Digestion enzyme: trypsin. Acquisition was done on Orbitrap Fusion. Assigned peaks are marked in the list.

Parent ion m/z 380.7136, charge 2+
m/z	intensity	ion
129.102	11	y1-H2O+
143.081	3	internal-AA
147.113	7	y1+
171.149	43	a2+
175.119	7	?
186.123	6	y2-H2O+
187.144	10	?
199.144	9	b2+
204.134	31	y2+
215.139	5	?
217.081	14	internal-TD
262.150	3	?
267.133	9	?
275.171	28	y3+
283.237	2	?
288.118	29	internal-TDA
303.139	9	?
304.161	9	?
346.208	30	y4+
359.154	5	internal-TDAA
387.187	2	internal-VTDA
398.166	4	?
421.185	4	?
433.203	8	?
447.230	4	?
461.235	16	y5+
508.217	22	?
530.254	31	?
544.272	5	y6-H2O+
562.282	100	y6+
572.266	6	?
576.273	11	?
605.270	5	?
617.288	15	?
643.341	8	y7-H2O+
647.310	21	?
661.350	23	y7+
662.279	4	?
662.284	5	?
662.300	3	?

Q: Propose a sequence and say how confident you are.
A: VVTDAAGK (secure)

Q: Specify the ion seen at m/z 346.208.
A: m/z: 346.208 | Ion: y4+ | Description: the last 4 residues (AAGK), charge 1+

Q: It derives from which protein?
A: Elongation factor Ts (tsf, A0A2X0VMH3), residues 168 to 175.

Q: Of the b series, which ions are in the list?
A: b2.

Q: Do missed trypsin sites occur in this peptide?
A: Missed sites: 0.